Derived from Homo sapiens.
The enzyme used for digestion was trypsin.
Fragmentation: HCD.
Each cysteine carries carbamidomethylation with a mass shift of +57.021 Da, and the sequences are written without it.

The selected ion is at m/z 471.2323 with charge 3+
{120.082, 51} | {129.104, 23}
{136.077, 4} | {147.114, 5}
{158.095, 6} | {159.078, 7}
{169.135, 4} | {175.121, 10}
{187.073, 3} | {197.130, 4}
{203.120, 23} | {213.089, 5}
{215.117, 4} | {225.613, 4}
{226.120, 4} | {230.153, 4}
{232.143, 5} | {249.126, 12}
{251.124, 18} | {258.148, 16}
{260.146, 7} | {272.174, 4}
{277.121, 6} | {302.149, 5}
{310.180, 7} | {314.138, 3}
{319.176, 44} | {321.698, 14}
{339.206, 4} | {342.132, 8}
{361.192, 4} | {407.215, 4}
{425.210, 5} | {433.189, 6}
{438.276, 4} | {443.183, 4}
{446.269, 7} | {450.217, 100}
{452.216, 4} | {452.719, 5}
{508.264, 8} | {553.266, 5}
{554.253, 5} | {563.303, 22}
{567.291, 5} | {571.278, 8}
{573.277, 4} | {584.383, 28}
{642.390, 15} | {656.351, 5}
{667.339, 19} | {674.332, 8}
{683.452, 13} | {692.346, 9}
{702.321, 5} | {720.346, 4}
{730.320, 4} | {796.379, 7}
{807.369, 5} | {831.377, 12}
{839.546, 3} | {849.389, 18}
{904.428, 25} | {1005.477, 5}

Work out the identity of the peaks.
120.082 is Imm-F, 158.095 is y1-17, 175.121 is y1, 213.089 is int PD, 215.117 is y2-17, 225.613 is y4(2+), 230.153 is int KT, 232.143 is y2, 251.124 is a2, 260.146 is int MK, 302.149 is y3-17, 314.138 is int TPD, 319.176 is y3, 342.132 is int PDE, 361.192 is int MKT, 407.215 is b3, 433.189 is y4-17, 443.183 is int TPDE, 450.217 is y4, 452.719 is y8(2+), 508.264 is b4, 563.303 is y5, 567.291 is y10(2+), 674.332 is y6-18, 692.346 is y6, 720.346 is b6, 807.369 is y7, 831.377 is b7-18, 849.389 is b7, 904.428 is y8, 1005.477 is y9

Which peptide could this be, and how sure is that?
FMKTPDEIMSGR [99%]

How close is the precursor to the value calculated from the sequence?
Error +8.1 ppm vs. calculated m/z 471.2285.

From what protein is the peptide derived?
Transcription factor ETV6 (ETV6, P41212), residues 419 to 430.

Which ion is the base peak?
Peak at m/z 450.217, assigned y4: the last 4 residues (MSGR), charge 1+.

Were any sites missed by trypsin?
1, on the C-terminal side of K3.